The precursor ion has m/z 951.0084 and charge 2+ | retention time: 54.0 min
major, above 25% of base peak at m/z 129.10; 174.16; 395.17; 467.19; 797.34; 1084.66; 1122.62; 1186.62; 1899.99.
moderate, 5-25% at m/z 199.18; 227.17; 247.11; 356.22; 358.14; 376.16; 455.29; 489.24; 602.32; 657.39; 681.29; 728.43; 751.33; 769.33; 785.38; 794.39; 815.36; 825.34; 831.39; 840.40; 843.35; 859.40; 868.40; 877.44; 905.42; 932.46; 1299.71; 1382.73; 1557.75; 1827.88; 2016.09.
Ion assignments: 129.10 = y1-H2O, 227.17 = b2, 356.22 = b3, 358.14 = internal EVM(+15.99)-H2O, 376.16 = internal EVM(+15.99), 455.29 = b4, 489.24 = internal IEVM(+15.99), 602.32 = b5, 657.39 = y6, 728.43 = y7, 1122.62 = y11-CH4SO, 1186.62 = y11, 1299.71 = y12
Best hit: LIEVM(+15.99)LPVM(+15.99)DAPSNLVK (prob. 0.90)
Mods: oxidation on M5 and oxidation on M9 | Calculated monoisotopic mass: 1900.0050 Da | Intensity explained: 39% | Cleavages seen: 7 of 16 | Neutral mass: 1900.002 Da | Order not shown by the fragments: P7-D10, P12-K17

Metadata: Enzyme: trypsin.